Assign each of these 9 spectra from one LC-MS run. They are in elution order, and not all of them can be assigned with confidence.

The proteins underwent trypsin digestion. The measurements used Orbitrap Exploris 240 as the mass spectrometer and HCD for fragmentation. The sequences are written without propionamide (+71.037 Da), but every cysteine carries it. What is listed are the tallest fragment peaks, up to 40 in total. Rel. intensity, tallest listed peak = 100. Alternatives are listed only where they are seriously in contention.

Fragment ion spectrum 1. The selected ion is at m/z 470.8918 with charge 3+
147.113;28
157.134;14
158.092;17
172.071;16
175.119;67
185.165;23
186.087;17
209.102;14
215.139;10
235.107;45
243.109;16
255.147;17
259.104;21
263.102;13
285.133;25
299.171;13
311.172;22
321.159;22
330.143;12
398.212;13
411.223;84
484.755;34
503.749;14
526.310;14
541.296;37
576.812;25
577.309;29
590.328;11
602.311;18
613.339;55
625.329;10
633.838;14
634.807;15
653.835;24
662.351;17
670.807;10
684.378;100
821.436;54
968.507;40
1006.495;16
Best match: AADFAEDKEICK
Match confidence: 55%
Other contenders: something else [45%]
Neutral mass: 1409.654 Da
Fragment annotation: 147.113 [y1], 321.159 [y2], 503.749 [y8^2], 634.807 [y10^2], 1006.495 [y8]

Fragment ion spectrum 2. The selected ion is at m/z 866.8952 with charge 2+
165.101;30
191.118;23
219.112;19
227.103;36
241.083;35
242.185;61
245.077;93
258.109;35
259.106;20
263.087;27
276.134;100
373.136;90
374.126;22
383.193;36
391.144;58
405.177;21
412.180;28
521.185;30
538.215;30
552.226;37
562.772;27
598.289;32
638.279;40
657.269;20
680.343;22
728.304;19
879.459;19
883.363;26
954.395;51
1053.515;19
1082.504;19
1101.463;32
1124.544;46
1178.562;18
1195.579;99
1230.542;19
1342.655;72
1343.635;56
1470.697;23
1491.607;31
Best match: LKPEPDAQCAAFQED
Match confidence: 99%
Chemical formula: C74H113N19O27S; Precursor error: -0.9 ppm; Bond coverage: 7 of 14; Neutral mass: 1731.776 Da; Order not fixed by the main ion series: L1-K2, P3-Q8, E14-D15
Fragment annotation: 191.118 [internal-AF-CO], 219.112 [internal-AF], 227.103 [internal-PE], 242.185 [b2], 245.077 [y2-H2O], 258.109 [internal-QE], 263.087 [y2], 276.134 [internal-FQ], 373.136 [y3-H2O], 374.126 [y3-NH3], 391.144 [y3], 405.177 [internal-FQE], 412.180 [internal-PDAQ], 521.185 [y4-NH3], 538.215 [y4], 562.772 [b10^2], 598.289 [b11^2], 638.279 [internal-PEPDAQ], 657.269 [internal-PDAQCA], 879.459 [b8], 1053.515 [b9], 1124.544 [b10], 1178.562 [b11-NH3], 1195.579 [b11], 1342.655 [b12], 1470.697 [b13], 1491.607 [y13]

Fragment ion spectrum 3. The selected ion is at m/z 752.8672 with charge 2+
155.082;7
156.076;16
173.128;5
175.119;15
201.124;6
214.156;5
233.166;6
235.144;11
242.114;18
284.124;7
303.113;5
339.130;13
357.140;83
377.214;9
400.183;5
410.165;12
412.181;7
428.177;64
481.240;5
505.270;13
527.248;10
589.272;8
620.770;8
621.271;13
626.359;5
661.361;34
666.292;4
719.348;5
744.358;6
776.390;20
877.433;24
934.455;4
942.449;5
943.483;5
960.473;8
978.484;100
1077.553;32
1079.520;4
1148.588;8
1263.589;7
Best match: [Formyl]-VNDAVTTDGVQTTR
Match confidence: 85%
Other contenders: something else [15%]
Chemical formula: C60H101N19O26; Precursor error: +2.2 ppm; Bond coverage: 10 of 13; Neutral mass: 1503.720 Da; Order not fixed by the main ion series: V1-N2, G9-V10
Fragment annotation: 173.128 [internal-VT-CO], 175.119 [y1], 201.124 [internal-VT], 242.114 [b2], 339.130 [b3-H2O], 357.140 [b3], 377.214 [y3], 400.183 [a4], 410.165 [b4-H2O], 428.177 [b4], 505.270 [y4], 527.248 [b5], 661.361 [y6], 744.358 [p-NH3^2], 776.390 [y7], 877.433 [y8], 960.473 [y9-H2O], 978.484 [y9], 1077.553 [y10], 1148.588 [y11]

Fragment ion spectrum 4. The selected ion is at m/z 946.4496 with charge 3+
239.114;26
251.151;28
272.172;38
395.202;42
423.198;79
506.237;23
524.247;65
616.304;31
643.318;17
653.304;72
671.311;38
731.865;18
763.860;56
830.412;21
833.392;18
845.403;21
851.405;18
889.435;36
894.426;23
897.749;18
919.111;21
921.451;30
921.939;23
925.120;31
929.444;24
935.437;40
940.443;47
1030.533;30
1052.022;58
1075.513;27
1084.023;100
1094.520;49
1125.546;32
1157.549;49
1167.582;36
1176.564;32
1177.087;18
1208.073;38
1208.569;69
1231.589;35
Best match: GDIHTFPLDLSN[Deamidated]SAHHSLSSM[Oxidation]MAVPR
Match confidence: 50%
Other contenders: GDIHTFPLDLSN[Deamidated]SAHHSLSSMM[Oxidation]AVPR [40%]
Too few site-determining ions to place the modification firmly.
Neutral mass: 2836.327 Da
Fragment annotation (best match): 239.114 [internal-HT], 251.151 [internal-IH], 272.172 [y2], 395.202 [a4], 423.198 [b4], 506.237 [b5-H2O], 524.247 [b5], 616.304 [y11^2], 643.318 [a6], 653.304 [b6-H2O], 671.311 [b6], 731.865 [y14-CH4SO^2], 763.860 [y14^2], 851.405 [y23^3], 889.435 [y17-CH4SO^2], 894.426 [y8], 921.451 [y17^2], 925.120 [p-CH4SO^3], 940.443 [p-H2O^3], 1030.533 [y10-CH4SO], 1052.022 [y20-CH4SO^2], 1075.513 [y20-NH3^2], 1084.023 [y20^2], 1094.520 [y10], 1125.546 [y21-CH4SO^2], 1157.549 [y21^2], 1208.073 [y22^2], 1208.569 [y22^2 iso1], 1231.589 [y11]

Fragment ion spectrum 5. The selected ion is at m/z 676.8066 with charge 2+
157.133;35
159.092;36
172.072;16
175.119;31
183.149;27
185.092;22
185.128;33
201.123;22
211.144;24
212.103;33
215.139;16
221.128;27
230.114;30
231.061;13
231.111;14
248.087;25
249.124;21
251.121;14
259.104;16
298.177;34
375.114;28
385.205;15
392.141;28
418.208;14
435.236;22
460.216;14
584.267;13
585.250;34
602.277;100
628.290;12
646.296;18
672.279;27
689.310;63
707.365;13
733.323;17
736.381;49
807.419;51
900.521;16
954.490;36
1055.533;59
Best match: GATFTWSPLSGND
Match confidence: 90%
Chemical formula: C60H85N15O21; Precursor error: -4.3 ppm; Bond coverage: 5 of 12; Neutral mass: 1351.599 Da; Order not fixed by the main ion series: G1-T3, F4-W6, P8-L9, S10-G11, N12-D13
Fragment annotation: 159.092 [imm W], 172.072 [internal-GN], 183.149 [internal-PL-CO], 185.092 [internal-SP], 201.123 [internal-LS], 211.144 [internal-PL], 212.103 [b3-H2O], 221.128 [internal-TF-CO], 230.114 [b3], 231.061 [y2-NH3], 231.111 [internal-TF-H2O], 248.087 [y2], 249.124 [internal-TF], 259.104 [internal-SGN], 298.177 [internal-SPL], 375.114 [y4-NH3], 385.205 [internal-SPLS], 392.141 [y4], 460.216 [b5-H2O], 584.267 [y6-H2O], 585.250 [y6-NH3], 602.277 [y6], 646.296 [b6-H2O], 672.279 [y7-NH3], 689.310 [y7], 733.323 [b7-H2O]

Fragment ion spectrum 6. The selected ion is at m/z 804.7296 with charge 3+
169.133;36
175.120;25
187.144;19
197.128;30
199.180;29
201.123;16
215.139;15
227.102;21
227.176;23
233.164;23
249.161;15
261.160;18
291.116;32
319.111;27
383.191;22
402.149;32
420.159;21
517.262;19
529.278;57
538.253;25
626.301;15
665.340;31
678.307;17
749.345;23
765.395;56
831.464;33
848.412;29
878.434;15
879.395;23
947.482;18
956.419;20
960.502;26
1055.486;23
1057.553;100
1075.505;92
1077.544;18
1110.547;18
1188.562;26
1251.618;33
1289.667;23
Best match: EYHSSSVLDGLLYVVAADSTER isolated at M+1
Match confidence: 90%
Chemical formula: C105H163N27O38; Bond coverage: 7 of 21; Organism: Mus musculus; Neutral mass: 2411.167 Da (M+1 peak); Order not fixed by the main ion series: E1-L11, A17-E21
Fragment annotation: 175.120 [y1], 678.307 [y6], 749.345 [y7], 848.412 [y8], 947.482 [y9], 1110.547 [y10], 1188.562 [b11]

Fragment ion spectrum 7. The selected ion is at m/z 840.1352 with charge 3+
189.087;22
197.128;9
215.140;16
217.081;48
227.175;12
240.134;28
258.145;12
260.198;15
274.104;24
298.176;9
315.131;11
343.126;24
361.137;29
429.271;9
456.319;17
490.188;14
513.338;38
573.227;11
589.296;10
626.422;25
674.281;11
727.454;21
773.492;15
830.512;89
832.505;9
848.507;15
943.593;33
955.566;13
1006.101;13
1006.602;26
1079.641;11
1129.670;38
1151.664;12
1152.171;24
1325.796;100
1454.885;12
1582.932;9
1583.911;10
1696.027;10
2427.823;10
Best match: TDGSFTTILEKPVWLGFLGPVIK
Match confidence: 99%
Chemical formula: C121H188N26O32; Precursor error: -1.8 ppm; Bond coverage: 17 of 22; Neutral mass: 2517.384 Da; Order not fixed by the main ion series: T1-D2, T7-I8, P12-V13, P20-V21, I22-K23
Fragment annotation: 189.087 [a2], 197.128 [internal-PV], 215.140 [internal-TI], 217.081 [b2], 227.175 [internal-IL], 240.134 [internal-EK-H2O], 258.145 [internal-EK], 260.198 [y2], 274.104 [b3], 343.126 [b4-H2O], 361.137 [b4], 429.271 [internal-TTIL], 456.319 [y4], 490.188 [b5-H2O], 513.338 [y5], 626.422 [y6], 727.454 [y13^2], 773.492 [y7], 830.512 [y8], 848.507 [y15^2], 943.593 [y9], 955.566 [y17^2], 1006.101 [y18^2], 1006.602 [y18^2 iso1], 1079.641 [y19^2], 1129.670 [y10], 1151.664 [y21^2], 1152.171 [y21^2 iso1], 1325.796 [y12], 1582.932 [y14], 1696.027 [y15]

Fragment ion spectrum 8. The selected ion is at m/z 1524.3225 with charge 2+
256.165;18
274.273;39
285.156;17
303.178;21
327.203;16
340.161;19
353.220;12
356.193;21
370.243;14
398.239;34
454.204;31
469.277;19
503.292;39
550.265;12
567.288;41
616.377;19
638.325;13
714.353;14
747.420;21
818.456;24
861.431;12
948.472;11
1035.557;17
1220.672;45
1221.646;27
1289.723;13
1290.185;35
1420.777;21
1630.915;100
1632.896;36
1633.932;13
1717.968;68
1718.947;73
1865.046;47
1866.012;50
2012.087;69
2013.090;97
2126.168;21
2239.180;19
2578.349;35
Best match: ALAAAAPNQNIFFSPLSISTTLAMISLGAR isolated at M+1
Match confidence: 99%
Chemical formula: C137H224N36O40S; Bond coverage: 16 of 29; Neutral mass: 3046.630 Da (M+1 peak); Order not fixed by the main ion series: A1-A3, P7-Q9, N10-I11, P15-L16, S17-I18, S19-L22, S26-L27, G28-R30
Fragment annotation: 256.165 [b3], 285.156 [internal-AAAA], 303.178 [y3], 327.203 [b4], 340.161 [internal-PNQ], 356.193 [internal-QNI], 370.243 [a5], 398.239 [b5], 454.204 [internal-PNQN], 469.277 [b6], 503.292 [y5], 567.288 [internal-PNQNI], 616.377 [y6], 714.353 [internal-PNQNIF], 747.420 [y7], 818.456 [y8], 1035.557 [b11], 1220.672 [y12], 1420.777 [y14], 1630.915 [y16], 1717.968 [y17], 1865.046 [y18], 2012.087 [y19], 2013.090 [y19 iso1], 2239.180 [y21], 2578.349 [y24]

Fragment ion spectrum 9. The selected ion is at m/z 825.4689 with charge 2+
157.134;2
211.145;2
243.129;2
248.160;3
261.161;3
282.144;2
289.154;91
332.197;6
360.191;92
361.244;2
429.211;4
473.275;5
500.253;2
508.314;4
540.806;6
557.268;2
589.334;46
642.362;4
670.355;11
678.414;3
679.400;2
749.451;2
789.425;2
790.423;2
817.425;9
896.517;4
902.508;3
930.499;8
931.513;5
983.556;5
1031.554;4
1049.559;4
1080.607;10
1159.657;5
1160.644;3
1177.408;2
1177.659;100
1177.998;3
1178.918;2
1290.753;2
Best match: [Formyl]-IFAIPPSFAGIFLTK
Match confidence: 90%
Chemical formula: C83H124N16O19; Precursor error: +0.2 ppm; Bond coverage: 11 of 14; Neutral mass: 1648.923 Da; Order not fixed by the main ion series: I1-F2, G10-I11, T14-K15
Fragment annotation: 211.145 [internal-IP], 248.160 [y2], 261.161 [a2], 282.144 [internal-PPS], 289.154 [b2], 332.197 [a3], 360.191 [b3], 361.244 [y3], 429.211 [internal-PPSF], 473.275 [b4], 508.314 [y4], 540.806 [y10^2], 557.268 [internal-PPSFAG], 589.334 [y11^2], 678.414 [y6], 749.451 [y7], 896.517 [y8], 983.556 [y9], 1080.607 [y10], 1159.657 [y11-H2O], 1160.644 [y11-NH3], 1177.659 [y11], 1290.753 [y12]